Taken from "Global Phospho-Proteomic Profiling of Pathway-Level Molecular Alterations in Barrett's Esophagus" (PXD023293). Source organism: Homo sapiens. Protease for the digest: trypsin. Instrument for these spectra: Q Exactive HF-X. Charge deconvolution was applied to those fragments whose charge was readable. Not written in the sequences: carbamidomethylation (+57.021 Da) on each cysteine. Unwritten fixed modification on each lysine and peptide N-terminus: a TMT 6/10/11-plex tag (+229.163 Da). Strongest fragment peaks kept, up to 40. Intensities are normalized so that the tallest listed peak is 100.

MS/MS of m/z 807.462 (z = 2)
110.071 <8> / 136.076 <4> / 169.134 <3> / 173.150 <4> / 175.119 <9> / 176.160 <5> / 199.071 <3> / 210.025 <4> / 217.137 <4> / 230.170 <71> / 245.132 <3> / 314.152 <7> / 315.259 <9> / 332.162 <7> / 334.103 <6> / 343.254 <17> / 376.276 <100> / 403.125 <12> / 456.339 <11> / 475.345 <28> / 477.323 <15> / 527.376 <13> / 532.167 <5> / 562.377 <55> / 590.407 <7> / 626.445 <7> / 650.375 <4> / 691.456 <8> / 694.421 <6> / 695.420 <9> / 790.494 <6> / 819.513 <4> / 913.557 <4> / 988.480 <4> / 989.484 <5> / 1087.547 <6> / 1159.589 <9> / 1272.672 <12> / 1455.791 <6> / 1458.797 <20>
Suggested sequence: LLAVTGEQAQQAR
Match probability: 0.99
Calculated monoisotopic mass: 1612.9100 Da; Explained intensity: 30%; Organism: Homo sapiens; Observed mass: 1612.909 Da; Order not shown by the fragments: T5-E7, Q8-A12
Ions assigned:
175.119 y1
988.480 y9
1087.547 y10
343.254 b1
456.339 b2
527.376 b3
626.445 b4
913.557 b7
315.259 a1
230.170 tag ion
989.484 y9 isotope